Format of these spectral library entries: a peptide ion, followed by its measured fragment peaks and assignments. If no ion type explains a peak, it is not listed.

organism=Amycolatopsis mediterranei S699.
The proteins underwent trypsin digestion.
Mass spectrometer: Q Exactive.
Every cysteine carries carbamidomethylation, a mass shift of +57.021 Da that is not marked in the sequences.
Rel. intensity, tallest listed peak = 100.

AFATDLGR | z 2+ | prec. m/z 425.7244
74.060 ... 3 (immonium T)
86.097 ... 24 (immonium L/I)
112.087 ... 2 (immonium R-NH3)
120.081 ... 100 (immonium F)
143.118 ... 1 (internal-LG-CO)
145.097 ... 1 (internal-AT-CO)
155.081 ... 1 (internal-AT-H2O)
158.092 ... 3 (y1-NH3)
171.112 ... 1 (internal-LG)
173.092 ... 3 (internal-AT)
175.119 ... 13 (y1)
191.118 ... 95 (a2)
215.114 ... 3 (y2-NH3)
217.081 ... 1 (internal-TD)
219.112 ... 35 (b2)
232.139 ... 5 (y2)
270.107 ... 2 (internal-ATD-H2O)
288.118 ... 5 (internal-ATD)
290.149 ... 2 (b3)
307.665 ... 3 (y6-H2O 2+)
328.198 ... 3 (y3-NH3)
345.224 ... 38 (y3)
381.199 ... 3 (y7-H2O 2+)
443.226 ... 1 (y4-NH3)
460.250 ... 11 (y4)
561.297 ... 28 (y5)
614.322 ... 7 (y6-H2O)
632.335 ... 61 (y6)
How sure: 99%

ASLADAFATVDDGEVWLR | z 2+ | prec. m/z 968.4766
175.119 ... 25 (y1)
254.150 ... 27 (b3-H2O)
440.216 ... 25 (b5-H2O)
511.246 ... 22 (b6-H2O)
759.411 ... 23 (y6)
874.438 ... 29 (y7)
989.470 ... 58 (y8)
1088.533 ... 28 (y9)
1189.579 ... 79 (y10)
1260.606 ... 100 (y11)
1407.682 ... 35 (y12)
1478.708 ... 29 (y13)
How sure: 99%

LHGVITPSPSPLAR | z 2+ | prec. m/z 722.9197
110.072 ... 15 (immonium H)
175.119 ... 13 (y1)
195.087 ... 4 (internal-HG)
223.154 ... 14 (a2)
251.150 ... 88 (b2)
294.155 ... 9 (internal-HGV)
308.171 ... 49 (b3)
379.244 ... 20 (a4)
389.228 ... 3 (b4-H2O)
407.238 ... 48 (b4)
492.331 ... 3 (a5)
520.322 ... 20 (b5)
603.358 ... 10 (b6-H2O)
621.369 ... 13 (b6)
640.375 ... 8 (y6)
657.375 ... 4 (y13-H2O 2+)
666.376 ... 20 (y13 2+)
727.404 ... 3 (y7)
824.462 ... 100 (y8)
925.511 ... 68 (y9)
1038.595 ... 70 (y10)
1137.657 ... 12 (y11)
1194.685 ... 99 (y12)
How sure: 99%

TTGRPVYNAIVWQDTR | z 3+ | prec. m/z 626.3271
136.076 ... 18 (immonium Y)
158.093 ... 7 (y1-NH3)
159.092 ... 22 (immonium W)
169.133 ... 8 (internal-PV-CO)
175.119 ... 6 (y1)
197.128 ... 8 (internal-PV)
203.102 ... 6 (b2)
258.160 ... 7 (y2-H2O)
276.166 ... 72 (y2)
286.154 ... 6 (internal-VW)
344.658 ... 4 (y5-NH3 2+)
391.193 ... 5 (y3)
436.721 ... 5 (b8-NH3 2+)
445.232 ... 20 (b8 2+)
472.235 ... 5 (b9-NH3 2+)
480.747 ... 37 (b9 2+)
502.226 ... 6 (y4-NH3)
519.250 ... 28 (y4)
612.342 ... 7 (b6)
705.330 ... 97 (y5)
775.411 ... 9 (b7)
804.400 ... 100 (y6)
889.457 ... 22 (b8)
917.490 ... 15 (y7)
960.489 ... 55 (b9)
961.493 ... 59 (b9 isotope)
1073.573 ... 16 (b10)
How sure: 99%